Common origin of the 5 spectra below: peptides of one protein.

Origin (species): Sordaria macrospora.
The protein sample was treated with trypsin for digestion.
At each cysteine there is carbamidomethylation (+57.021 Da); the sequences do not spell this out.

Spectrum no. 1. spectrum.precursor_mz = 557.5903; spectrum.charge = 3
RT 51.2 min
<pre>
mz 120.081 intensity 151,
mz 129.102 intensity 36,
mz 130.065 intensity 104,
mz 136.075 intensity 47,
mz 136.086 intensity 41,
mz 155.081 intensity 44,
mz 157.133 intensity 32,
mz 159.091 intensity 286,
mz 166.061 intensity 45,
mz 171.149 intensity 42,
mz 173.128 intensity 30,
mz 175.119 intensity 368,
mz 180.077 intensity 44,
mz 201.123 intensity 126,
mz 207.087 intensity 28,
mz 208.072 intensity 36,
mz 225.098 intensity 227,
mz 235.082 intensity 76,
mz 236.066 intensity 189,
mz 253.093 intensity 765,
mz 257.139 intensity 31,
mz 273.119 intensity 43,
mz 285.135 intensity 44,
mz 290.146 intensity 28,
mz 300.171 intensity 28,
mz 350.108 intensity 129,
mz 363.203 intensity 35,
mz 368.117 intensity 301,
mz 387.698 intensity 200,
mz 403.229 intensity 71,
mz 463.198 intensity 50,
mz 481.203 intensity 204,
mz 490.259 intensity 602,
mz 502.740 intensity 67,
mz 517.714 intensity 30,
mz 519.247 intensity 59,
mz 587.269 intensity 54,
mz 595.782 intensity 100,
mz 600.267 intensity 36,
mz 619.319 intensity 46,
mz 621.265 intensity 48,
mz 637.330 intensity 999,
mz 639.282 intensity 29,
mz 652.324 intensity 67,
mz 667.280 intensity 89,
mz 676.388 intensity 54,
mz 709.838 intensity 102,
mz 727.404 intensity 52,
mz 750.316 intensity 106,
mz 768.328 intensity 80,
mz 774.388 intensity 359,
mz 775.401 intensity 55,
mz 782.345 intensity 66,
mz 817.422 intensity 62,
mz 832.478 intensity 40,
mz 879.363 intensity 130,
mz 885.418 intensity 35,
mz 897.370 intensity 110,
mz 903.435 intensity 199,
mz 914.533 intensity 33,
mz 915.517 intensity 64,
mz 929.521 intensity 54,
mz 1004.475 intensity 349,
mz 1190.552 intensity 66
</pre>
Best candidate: DHDLWTEHFSLDR
Match confidence: 0.99
Not ruled out: none in contention
Fragment annotation: y(1) 175.119 | y(2) 290.146 | y(3) 403.229 | y(4) 490.259 | y(5) 637.330 | y(6) 774.388 | y(6)++ 387.698 | y(7) 903.435 | y(8) 1004.475 | y(8)++ 502.740 | y(9) 1190.552 | y(9)++ 595.782 | y(10)++ 652.324 | y(11)++ 709.838 | y(12)+++ 519.247 | b(2) 253.093 | b(3) 368.117 | b(4) 481.203 | b(5) 667.280 | b(6) 768.328 | b(7) 897.370 | b(8)++ 517.714 | y(2)-NH3 273.119 | y(5)-H2O 619.319 | y(7)-H2O 885.418 | y(9)-NH3++ 587.269 | b(2)-H2O 235.082 | b(3)-H2O 350.108 | b(4)-H2O 463.198 | b(6)-H2O 750.316 | b(7)-H2O 879.363 | a(2) 225.098 | SL-CO internal 173.128 | SL internal 201.123 | HF-CO internal 257.139 | HF internal 285.135 | LW internal 300.171 | imm F 120.081 | imm W 159.091

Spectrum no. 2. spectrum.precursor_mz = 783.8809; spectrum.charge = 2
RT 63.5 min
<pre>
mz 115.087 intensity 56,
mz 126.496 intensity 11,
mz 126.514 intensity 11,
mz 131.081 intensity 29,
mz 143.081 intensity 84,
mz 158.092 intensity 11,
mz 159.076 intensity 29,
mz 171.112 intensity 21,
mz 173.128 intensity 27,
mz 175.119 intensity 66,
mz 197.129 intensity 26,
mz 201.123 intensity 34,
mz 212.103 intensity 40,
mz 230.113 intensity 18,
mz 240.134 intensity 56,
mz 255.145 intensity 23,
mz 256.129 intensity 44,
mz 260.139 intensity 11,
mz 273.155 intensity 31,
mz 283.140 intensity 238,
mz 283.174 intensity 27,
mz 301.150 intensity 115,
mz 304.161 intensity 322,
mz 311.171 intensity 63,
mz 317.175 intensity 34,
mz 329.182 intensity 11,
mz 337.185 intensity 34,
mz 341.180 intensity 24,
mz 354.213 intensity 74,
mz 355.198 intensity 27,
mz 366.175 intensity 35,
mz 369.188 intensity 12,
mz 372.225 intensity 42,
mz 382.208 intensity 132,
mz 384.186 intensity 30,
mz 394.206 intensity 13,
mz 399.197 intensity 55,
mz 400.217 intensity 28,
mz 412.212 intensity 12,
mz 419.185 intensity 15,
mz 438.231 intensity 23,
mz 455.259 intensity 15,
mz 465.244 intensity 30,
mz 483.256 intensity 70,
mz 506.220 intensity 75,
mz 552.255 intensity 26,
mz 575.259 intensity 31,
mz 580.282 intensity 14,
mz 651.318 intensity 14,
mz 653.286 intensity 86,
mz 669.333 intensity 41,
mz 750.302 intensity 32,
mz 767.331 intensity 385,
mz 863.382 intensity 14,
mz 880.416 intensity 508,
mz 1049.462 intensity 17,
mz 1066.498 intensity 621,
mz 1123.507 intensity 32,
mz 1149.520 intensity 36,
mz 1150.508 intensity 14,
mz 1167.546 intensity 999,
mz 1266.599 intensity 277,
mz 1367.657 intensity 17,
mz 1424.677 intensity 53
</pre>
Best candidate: AAGTVTWLNFSDER
Match confidence: 0.99
Not ruled out: none in contention
Fragment annotation: y(1) 175.119 | y(2) 304.161 | y(3) 419.185 | y(4) 506.220 | y(5) 653.286 | y(6) 767.331 | y(7) 880.416 | y(8) 1066.498 | y(9) 1167.546 | y(10) 1266.599 | y(11) 1367.657 | y(12) 1424.677 | b(2) 143.081 | b(4) 301.150 | b(5) 400.217 | y(1)-NH3 158.092 | y(6)-NH3 750.302 | y(7)-NH3 863.382 | y(8)-NH3 1049.462 | y(9)-H2O 1149.520 | y(9)-NH3 1150.508 | b(4)-H2O 283.140 | b(5)-H2O 382.208 | b(6)-H2O 483.256 | b(7)-H2O 669.333 | a(2) 115.087 | a(4) 273.155 | a(5) 372.225 | GT-CO internal 131.081 | GT internal 159.076 | TV-CO internal 173.128 | TV internal 201.123 | AGT-H2O internal 212.103 | AGT internal 230.113 | AGTV internal 329.182

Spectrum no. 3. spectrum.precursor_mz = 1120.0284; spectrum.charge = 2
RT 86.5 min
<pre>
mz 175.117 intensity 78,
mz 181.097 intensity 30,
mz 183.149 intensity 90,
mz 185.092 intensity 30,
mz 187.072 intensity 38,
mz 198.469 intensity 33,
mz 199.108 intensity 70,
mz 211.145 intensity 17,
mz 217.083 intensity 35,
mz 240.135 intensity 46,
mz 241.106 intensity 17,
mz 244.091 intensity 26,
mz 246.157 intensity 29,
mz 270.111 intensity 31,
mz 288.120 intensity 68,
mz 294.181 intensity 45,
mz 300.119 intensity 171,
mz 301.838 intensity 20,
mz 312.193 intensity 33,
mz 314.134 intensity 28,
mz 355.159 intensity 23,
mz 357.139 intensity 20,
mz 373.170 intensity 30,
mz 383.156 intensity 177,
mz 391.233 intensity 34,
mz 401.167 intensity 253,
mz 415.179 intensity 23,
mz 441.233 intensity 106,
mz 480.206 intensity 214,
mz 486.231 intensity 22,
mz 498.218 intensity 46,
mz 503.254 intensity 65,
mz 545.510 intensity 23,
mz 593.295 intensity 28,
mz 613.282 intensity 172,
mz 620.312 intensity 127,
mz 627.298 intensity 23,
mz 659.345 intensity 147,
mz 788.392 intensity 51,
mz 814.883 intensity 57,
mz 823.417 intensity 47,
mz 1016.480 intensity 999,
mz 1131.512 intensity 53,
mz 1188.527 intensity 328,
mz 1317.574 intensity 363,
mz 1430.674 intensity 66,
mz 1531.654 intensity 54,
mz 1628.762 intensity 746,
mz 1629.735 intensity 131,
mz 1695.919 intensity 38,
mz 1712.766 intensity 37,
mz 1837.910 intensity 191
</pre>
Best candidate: (+42.01)-AADTPLPTIEGDPMEGVEQAR
Match confidence: 0.99
Not ruled out: none in contention
Fragment annotation: y(1) 175.117 | y(2) 246.157 | y(4) 503.254 | y(6) 659.345 | y(7) 788.392 | y(9) 1016.480 | y(10) 1131.512 | y(11) 1188.527 | y(12) 1317.574 | y(13) 1430.674 | y(15) 1628.762 | y(15)++ 814.883 | b(2) 185.092 | b(3) 300.119 | b(4) 401.167 | b(5) 498.218 | y(4)-NH3 486.231 | b(4)-H2O 383.156 | b(5)-H2O 480.206 | b(6)-H2O 593.295 | a(4) 373.170 | TP-H2O internal 181.097 | PL-CO internal 183.149 | AD internal 187.072 | TP internal 199.108 | PL internal 211.145 | DT internal 217.083 | GDP internal 270.111 | ADT internal 288.120 | TPL-H2O internal 294.181 | TPL internal 312.193 | DTP internal 314.134 | IEGD internal 415.179 | PTIE internal 441.233 | PTIEGD internal 613.282

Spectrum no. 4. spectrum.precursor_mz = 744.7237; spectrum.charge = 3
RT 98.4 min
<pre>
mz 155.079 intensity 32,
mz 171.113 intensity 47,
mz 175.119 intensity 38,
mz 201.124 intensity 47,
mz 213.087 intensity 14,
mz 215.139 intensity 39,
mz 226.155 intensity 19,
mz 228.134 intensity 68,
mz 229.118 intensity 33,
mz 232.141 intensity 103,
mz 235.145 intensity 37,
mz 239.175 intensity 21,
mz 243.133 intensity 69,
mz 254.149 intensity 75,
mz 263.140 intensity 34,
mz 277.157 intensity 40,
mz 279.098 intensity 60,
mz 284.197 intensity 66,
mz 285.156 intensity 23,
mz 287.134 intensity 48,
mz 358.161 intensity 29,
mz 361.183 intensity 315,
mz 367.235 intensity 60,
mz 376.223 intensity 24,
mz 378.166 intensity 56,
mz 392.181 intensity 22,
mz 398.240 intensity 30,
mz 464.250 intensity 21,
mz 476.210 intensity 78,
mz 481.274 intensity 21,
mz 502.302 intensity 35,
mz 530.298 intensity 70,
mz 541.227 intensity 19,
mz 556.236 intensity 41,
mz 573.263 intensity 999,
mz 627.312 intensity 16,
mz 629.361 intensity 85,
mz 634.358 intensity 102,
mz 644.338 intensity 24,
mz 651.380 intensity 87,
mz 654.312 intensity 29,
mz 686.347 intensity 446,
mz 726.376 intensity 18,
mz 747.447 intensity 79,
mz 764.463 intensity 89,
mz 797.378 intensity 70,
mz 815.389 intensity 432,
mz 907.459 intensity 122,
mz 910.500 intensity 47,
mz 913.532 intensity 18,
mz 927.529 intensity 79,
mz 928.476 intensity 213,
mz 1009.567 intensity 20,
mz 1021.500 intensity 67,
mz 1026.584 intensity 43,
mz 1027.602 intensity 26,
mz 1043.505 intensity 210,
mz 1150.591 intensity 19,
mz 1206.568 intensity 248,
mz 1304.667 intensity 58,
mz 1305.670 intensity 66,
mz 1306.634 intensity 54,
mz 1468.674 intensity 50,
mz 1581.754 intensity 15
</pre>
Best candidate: GLINPGVLYVYDLELPDEGR
Match confidence: 0.99
Not ruled out: none in contention
Fragment annotation: y(1) 175.119 | y(2) 232.141 | y(3) 361.183 | y(4) 476.210 | y(5) 573.263 | y(5)++ 287.134 | y(6) 686.347 | y(7) 815.389 | y(8) 928.476 | y(9) 1043.505 | y(10) 1206.568 | b(2) 171.113 | b(3) 284.197 | b(4) 398.240 | b(7) 651.380 | b(8) 764.463 | b(9) 927.529 | y(5)-NH3 556.236 | y(7)-H2O 797.378 | b(7)-NH3 634.358 | b(8)-NH3 747.447 | b(9)-NH3 910.500 | b(10)-NH3 1009.567 | DL-CO internal 201.124 | PD internal 213.087 | LE-CO internal 215.139 | IN internal 228.134 | DL internal 229.118 | YV-CO internal 235.145 | LE internal 243.133 | PGV internal 254.149 | YV internal 263.140 | LY internal 277.157 | YD internal 279.098 | DLE internal 358.161 | PGVL internal 367.235 | VLY internal 376.223 | VYD internal 378.166 | YDL internal 392.181 | PGVLY internal 530.298 | YVYD internal 541.227 | PGVLYV internal 629.361

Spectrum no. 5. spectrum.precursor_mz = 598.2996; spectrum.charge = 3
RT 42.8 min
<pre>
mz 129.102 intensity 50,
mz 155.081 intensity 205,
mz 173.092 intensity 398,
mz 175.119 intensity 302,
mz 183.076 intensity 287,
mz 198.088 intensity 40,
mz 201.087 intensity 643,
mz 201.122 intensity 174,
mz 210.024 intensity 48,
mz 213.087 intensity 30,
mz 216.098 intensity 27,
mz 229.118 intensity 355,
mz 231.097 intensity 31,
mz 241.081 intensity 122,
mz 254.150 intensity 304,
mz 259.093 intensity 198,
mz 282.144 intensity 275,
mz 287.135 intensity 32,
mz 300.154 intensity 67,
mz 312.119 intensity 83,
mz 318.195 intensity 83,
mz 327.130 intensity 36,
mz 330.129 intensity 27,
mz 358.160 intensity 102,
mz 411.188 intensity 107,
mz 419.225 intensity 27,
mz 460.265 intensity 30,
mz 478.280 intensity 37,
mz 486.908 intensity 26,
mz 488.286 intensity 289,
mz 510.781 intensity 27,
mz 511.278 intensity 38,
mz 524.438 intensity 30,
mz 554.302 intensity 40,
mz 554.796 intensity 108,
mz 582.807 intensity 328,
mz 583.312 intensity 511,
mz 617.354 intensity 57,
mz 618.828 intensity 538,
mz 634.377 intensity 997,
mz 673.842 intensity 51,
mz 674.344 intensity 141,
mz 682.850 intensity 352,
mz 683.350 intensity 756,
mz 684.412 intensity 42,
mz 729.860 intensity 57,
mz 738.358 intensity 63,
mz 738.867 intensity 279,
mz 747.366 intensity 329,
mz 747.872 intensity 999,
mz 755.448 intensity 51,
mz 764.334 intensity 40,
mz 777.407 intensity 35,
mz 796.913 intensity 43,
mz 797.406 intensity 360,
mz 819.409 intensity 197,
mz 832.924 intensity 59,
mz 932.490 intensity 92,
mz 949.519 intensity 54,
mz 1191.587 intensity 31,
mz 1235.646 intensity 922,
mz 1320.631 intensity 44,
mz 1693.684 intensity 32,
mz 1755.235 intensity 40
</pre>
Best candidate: EAVEEAGSALSDGFVRR
Match confidence: 0.99
Not ruled out: none in contention
Fragment annotation: y(1) 175.119 | y(5) 634.377 | y(8) 949.519 | y(9)++ 510.781 | y(10)++ 554.302 | y(11)++ 582.807 | y(12) 1235.646 | y(13)++ 682.850 | y(14)++ 747.366 | y(15)++ 796.913 | b(2) 201.087 | b(3) 300.154 | y(5)-NH3 617.354 | y(7)-NH3 819.409 | y(8)-NH3 932.490 | y(13)-H2O++ 673.842 | y(13)-NH3++ 674.344 | y(14)-H2O++ 738.358 | y(14)-NH3++ 738.867 | b(2)-H2O 183.076 | b(3)-H2O 282.144 | b(4)-H2O 411.188 | a(2) 173.092 | AGS-H2O internal 198.088 | LS internal 201.122 | AGS internal 216.098 | VE internal 229.118 | EE-CO internal 231.097 | EE-H2O internal 241.081 | EE internal 259.093 | AGSA internal 287.135 | EEA-H2O internal 312.119 | EEA internal 330.129 | VEE internal 358.160 | GFVR internal 460.265

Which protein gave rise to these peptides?
Nudix hydrolase domain-containing protein (SMACR_07688, A0A8S9A2U0).

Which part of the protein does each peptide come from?
AADTPLPTIEGDPMEGVEQAR (2-22), DHDLWTEHFSLDR (154-166), EAVEEAGSALSDGFVRR (320-336), AAGTVTWLNFSDER (340-353), GLINPGVLYVYDLELPDEGR (360-379).

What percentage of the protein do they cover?
19% coverage, from 85 of 457 residues.